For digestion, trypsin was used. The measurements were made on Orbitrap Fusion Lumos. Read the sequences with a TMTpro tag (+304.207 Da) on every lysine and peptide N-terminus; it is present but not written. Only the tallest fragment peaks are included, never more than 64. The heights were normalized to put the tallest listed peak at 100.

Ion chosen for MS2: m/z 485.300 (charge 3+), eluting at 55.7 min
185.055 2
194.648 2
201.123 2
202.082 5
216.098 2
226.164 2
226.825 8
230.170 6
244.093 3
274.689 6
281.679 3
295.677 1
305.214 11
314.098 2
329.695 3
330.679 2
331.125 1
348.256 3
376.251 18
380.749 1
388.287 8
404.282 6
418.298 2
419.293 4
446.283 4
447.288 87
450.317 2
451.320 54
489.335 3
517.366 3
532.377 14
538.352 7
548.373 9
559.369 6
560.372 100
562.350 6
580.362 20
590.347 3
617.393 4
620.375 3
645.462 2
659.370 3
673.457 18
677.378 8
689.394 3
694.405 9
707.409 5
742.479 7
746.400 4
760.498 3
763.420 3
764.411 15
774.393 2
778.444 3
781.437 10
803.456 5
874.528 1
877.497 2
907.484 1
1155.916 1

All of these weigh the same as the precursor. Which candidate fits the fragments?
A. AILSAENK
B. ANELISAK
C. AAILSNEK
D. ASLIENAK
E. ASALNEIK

(C)
Series b and y, matched ions: 6 for A, 3 for B, 10 for C, 3 for D and 3 for E.

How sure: very strong
Fragment matches: 201.123 (int LS); 202.082 (int SN); 216.098 (int NE-CO); 226.164 (y1++); 244.093 (int NE); 281.679 (y2-H2O++); 305.214 (cleaved tag); 331.125 (int SNE); 348.256 (a1); 376.251 (b1); 419.293 (a2); 447.288 (b2); 451.320 (y1); 532.377 (a3); 560.372 (b3); 562.350 (y2-H2O); 580.362 (y2); 645.462 (a4); 673.457 (b4); 677.378 (y3-NH3); 694.405 (y3); 742.479 (b5-H2O); 763.420 (y4-H2O); 764.411 (y4-NH3); 781.437 (y4); 874.528 (b6); 877.497 (y5-NH3)